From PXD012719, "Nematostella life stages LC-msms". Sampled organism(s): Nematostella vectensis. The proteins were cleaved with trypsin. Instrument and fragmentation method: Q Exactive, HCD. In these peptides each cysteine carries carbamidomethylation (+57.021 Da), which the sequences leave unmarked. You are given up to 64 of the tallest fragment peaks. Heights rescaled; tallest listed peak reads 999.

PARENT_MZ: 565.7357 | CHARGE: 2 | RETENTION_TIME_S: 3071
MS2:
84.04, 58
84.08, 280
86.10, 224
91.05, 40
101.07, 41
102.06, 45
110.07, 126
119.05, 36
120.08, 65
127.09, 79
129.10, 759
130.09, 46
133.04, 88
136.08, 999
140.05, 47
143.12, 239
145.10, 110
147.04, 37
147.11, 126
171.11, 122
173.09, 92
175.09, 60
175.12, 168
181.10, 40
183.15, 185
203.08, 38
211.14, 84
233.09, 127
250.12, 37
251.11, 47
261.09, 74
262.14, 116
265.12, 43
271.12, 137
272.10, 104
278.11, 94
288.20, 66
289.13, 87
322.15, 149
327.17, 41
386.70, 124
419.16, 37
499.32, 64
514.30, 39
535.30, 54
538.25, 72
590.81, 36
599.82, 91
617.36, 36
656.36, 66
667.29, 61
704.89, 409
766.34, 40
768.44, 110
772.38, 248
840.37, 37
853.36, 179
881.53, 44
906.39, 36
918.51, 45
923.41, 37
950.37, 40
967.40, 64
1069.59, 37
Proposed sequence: YNGEEFEDK (99%)
Error: +0.4 ppm
Explained intensity: 42%
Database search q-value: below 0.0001
Protein: glutathione transferase (NEMVEDRAFT_v1g184426, A7S183)
Location: 23-31
Assigned peaks: 84.04: immonium E-H2O, 84.08: immonium K-NH3, 102.06: immonium E, 120.08: immonium F, 129.10: y1-H2O, 130.09: y1-NH3, 136.08: immonium Y, 147.11: y1, 250.12: a2, 261.09: b2-NH3, 262.14: y2, 278.11: b2, 538.25: y4, 667.29: y5, 853.36: y7, 950.37: y8-NH3, 967.40: y8